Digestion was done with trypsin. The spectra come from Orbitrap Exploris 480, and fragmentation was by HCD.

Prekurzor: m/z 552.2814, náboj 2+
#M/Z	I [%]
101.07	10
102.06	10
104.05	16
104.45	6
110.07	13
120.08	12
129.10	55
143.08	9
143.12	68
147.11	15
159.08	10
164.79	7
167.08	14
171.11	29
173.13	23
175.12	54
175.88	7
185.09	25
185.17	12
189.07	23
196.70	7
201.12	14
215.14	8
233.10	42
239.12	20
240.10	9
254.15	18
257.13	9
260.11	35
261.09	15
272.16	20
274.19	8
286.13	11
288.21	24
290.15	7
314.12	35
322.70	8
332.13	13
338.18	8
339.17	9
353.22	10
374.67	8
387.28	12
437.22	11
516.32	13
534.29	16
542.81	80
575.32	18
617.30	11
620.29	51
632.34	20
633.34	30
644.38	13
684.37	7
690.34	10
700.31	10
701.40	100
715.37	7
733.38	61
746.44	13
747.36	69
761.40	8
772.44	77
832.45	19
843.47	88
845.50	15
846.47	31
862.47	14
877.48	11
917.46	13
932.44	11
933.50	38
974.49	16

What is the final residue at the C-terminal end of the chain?
The residue is arginine (R).

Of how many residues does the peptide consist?
10 residues long.

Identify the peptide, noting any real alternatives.
EMAAGQELVR (confidence 0.99)

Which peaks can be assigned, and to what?
101.07 Q immonium
102.06 a1
104.05 M immonium
175.12 y1
233.10 a2
257.13 internal AGQ
261.09 b2
274.19 y2
314.12 b3-H2O
332.13 b3
387.28 y3
516.32 y4
644.38 y5
684.37 y6-NH3
701.40 y6
772.44 y7
843.47 y8
Probably mixed in: AVTVIGEATDK/2 at m/z 552.30, with y1 147.11, b2 171.11, b3 272.16, y6 620.29, y7 733.38, y8 832.45, y9 933.50